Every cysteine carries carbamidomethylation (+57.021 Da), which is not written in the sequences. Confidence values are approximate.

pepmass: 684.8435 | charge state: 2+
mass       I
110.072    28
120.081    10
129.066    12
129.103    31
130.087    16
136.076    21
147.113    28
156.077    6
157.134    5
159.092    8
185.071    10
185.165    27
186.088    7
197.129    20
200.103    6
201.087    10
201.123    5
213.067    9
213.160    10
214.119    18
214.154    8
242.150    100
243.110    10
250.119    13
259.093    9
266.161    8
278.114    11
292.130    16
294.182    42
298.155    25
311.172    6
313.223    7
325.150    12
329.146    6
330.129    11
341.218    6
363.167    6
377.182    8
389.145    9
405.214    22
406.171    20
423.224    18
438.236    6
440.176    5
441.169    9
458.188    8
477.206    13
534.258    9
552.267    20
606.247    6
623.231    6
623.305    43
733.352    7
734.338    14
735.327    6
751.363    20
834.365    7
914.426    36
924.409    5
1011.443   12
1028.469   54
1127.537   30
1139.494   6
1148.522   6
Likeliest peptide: GAIVNYQAEEFK, probability 99%
PTMs: none | Calculated mass: 1367.6721 Da | Backbone bonds with an ion: 10 of 11
Assignments: 242.15 (b3); 1028.47 (y8); 623.31 (y5); 294.18 (y2); 914.43 (y7); 129.10 (y1-H2O); 1127.54 (y9); 147.11 (y1); 185.17 (internal IV-CO); 405.21 (y3-H2O); 136.08 (immonium Y); 406.17 (internal NYQ); 552.27 (y4); 751.36 (y6); 423.22 (y3); 214.12 (internal VN); 292.13 (internal YQ); 130.09 (y1-NH3); 734.34 (y6-NH3); 477.21 (internal NYQA); 250.12 (internal NY-CO); 1011.44 (y8-NH3); 129.07 (b2); 330.13 (internal AEE); 278.11 (internal NY); 120.08 (immonium F); 201.09 (internal AE); 213.16 (internal IV); 534.26 (y4-H2O); 259.09 (internal EE); 214.15 (a3); 458.19 (internal QAEE); 377.18 (internal VNY); 313.22 (a4); 733.35 (y6-H2O); 200.10 (internal QA); 341.22 (b4); 329.15 (internal QAE); 438.24 (b5-NH3); 363.17 (internal YQA)

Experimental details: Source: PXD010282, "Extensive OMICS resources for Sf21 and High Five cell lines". The study's record names Spodoptera frugiperda and Trichoplusia ni. Recorded for this sample: strain: Sf21; material: cells; extract: tryptic peptides, high pH reversed-phase prefractionated; method: MaxQuant Andromeda peak list, HCD FTMS. Proteolysis: trypsin. Fragment m/z values are singly charged equivalents where a charge could be assigned, and as recorded otherwise.